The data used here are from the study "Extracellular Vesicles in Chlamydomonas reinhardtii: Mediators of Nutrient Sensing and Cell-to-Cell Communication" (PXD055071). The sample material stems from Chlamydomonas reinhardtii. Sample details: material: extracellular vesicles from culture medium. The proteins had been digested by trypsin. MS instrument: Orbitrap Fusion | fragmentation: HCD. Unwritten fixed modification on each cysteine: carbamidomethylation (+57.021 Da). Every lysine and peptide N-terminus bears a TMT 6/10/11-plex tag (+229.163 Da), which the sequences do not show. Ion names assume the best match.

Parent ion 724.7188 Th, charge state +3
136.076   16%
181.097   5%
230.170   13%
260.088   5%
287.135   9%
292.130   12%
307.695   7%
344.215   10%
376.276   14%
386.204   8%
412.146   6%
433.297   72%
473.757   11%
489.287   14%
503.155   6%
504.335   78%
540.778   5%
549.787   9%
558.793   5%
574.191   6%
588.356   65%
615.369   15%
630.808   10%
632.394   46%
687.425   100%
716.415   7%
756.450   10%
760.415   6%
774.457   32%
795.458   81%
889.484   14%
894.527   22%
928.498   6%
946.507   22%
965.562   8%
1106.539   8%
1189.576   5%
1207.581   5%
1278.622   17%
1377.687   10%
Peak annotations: 376.276 y1 +K; 433.297 y2 +G; 504.335 y3 +A; 632.394 y4 +Q; 795.458 y5 +Y; 894.527 y6 +V; 965.562 y7 +A; 489.287 b3 +STA; 588.356 b4 +V; 687.425 b5 +V; 774.457 b6 +S; 889.484 b7 +N(+0.98); 946.507 b8 +G; 1106.539 b9 +C; 1207.581 b10 +T; 1278.622 b11 +A; 1377.687 b12 +V; 615.369 y4-NH3; 756.450 b6-H2O; 928.498 b8-H2O; 1189.576 b10-H2O; 260.088 internal SN(+0.98)G; 292.130 internal YQ; 136.076 Imm-Y; 230.170 intact tag
Proposed sequence: STAVVSN(+0.98)GCTAVYQAGK
Certainty: near certain
Alternatives: none
Modified residues: deamidation on N7; Formula: C87[13C]8H156N22[15N]2O31S; Calculated monoisotopic mass: 2171.1298 Da; Precursor error: +2.2 ppm; Share of listed intensity explained: 86%; Protein: Pherophorin domain-containing protein (CHLRE_09g389050v5, A0A2K3DDN3); Protein positions: 1941-1957; Taxon: Chlamydomonas reinhardtii; Order taken from the database: S1-A3